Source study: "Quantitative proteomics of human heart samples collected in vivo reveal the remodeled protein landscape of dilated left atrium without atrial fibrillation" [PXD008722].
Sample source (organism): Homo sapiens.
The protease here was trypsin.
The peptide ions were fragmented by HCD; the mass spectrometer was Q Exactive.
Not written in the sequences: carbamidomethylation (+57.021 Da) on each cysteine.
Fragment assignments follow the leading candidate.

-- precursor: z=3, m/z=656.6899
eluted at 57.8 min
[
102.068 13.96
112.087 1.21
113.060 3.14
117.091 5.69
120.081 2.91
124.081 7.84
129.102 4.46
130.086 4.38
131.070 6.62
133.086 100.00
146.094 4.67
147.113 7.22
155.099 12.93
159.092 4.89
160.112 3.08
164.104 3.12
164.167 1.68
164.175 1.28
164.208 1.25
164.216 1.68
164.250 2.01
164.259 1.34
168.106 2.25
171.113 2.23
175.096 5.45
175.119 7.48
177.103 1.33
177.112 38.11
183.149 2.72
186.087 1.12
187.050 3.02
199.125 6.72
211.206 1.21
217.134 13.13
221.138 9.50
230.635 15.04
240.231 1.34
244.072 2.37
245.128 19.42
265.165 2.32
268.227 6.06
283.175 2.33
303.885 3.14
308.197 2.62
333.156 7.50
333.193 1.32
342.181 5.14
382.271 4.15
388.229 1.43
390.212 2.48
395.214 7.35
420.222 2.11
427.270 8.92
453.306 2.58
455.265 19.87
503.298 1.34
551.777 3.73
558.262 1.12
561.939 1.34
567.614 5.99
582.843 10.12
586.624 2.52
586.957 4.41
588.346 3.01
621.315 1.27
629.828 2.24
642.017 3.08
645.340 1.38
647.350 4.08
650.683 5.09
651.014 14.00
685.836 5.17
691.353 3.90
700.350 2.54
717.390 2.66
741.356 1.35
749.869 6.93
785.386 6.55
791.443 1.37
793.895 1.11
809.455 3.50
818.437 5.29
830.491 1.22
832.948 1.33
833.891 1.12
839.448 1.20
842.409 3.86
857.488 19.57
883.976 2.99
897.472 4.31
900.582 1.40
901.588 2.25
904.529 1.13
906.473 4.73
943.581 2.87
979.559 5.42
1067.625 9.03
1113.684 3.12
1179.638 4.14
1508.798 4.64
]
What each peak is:
112.09  immonium R-NH3
175.12  y1+
230.64  y3++
240.23  a1+
268.23  b1+
382.27  b2+
395.21  y6++
453.31  b3+
551.78  y9++
558.26  y4-NH3+
567.61  y14+++
621.32  y10-NH3++
629.83  y10++
650.68  parent-H2O+++
651.01  parent-NH3+++
685.84  y11-NH3++
749.87  y12-NH3++
785.39  y13-NH3++
793.90  y13++
832.95  b13++
842.41  y14-NH3++
897.47  b14++
1179.64  b9+
1508.80  b12+
Best hit: (myr)-GNAQERPSETIDRER
Match confidence: highly likely
Runners-up: none in contention
Precursor error: +2.2 ppm
Share of listed intensity explained: 20%
Bond coverage: 9 of 14
From protein: Nucleolar protein 3 (NOL3, O60936)
Location: 2-16
Organism: Homo sapiens
Neutral mass: 1967.048 Da
Order not shown by the fragments: Q4-E5, P7-E9, T10-D12